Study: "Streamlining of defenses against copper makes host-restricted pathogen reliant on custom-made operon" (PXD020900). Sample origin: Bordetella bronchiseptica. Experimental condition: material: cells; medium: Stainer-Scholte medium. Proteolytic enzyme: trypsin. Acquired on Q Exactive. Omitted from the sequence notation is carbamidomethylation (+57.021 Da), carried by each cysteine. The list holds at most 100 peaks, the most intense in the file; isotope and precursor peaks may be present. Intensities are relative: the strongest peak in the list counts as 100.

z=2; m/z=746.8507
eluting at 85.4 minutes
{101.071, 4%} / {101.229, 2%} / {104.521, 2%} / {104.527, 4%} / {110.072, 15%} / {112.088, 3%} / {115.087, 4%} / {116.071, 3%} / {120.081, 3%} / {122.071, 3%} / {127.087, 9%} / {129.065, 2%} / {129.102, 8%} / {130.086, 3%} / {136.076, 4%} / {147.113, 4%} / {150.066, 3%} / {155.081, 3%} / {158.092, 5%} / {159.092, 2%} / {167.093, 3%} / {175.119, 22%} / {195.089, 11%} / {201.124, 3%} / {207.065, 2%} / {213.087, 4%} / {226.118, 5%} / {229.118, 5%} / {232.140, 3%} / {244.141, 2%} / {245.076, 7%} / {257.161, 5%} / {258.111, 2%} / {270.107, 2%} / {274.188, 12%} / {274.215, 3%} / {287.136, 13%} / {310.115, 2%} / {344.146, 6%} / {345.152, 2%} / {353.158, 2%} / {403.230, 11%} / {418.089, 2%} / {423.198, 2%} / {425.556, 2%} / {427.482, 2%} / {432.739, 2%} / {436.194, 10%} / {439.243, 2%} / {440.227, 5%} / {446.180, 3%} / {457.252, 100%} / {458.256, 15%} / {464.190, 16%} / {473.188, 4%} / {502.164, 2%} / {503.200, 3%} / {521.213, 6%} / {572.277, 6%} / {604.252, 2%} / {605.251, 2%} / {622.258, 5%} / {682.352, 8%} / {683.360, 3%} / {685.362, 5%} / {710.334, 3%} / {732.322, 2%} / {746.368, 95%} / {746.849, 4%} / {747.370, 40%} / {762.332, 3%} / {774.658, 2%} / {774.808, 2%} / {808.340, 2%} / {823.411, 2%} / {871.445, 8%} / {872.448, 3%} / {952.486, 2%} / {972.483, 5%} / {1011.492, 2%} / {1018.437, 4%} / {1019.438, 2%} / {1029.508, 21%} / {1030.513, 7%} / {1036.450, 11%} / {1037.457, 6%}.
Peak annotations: 457.252 is y4, 175.119 is y1, 1029.508 is y9, 464.190 is b5, 110.072 is immonium H, 458.256 is y4 isotope, 1036.450 is b10, 195.089 is internal GH, 436.194 is a5, 127.087 is a2, 871.445 is y7, 1030.513 is y9 isotope, 521.213 is b6, 1037.457 is b10 isotope, 572.277 is y5, 972.483 is y8, 158.092 is y1-NH3, 622.258 is b7, 229.118 is internal ID, 685.362 is y6, 226.118 is internal PQ, 440.227 is y4-NH3, 1018.437 is b10-H2O, 746.849 is p 2+, 213.087 is internal PD, 101.071 is immonium Q, 112.088 is immonium R-NH3, 167.093 is internal GH-CO, 446.180 is b5-H2O, 201.124 is internal ID-CO, 872.448 is y7 isotope, 155.081 is b2, 232.140 is y2, 503.200 is b6-H2O, 270.107 is b3, 604.252 is b7-H2O, 1019.438 is b10-H2O isotope, 1011.492 is y9-H2O, 808.340 is b8, 439.243 is y4-H2O, 353.158 is internal GHGT, 605.251 is b7-H2O isotope, 159.092 is immonium W, 310.115 is internal DGH
ID: GPDGHGTWIDPQGR, confident, 99%
PTMs: none
Chemical formula: C64H93N21O21
Monoisotopic mass: 1491.6855 Da
Error: +0.9 ppm
Explained intensity: 56%
Measured neutral mass: 1491.687 Da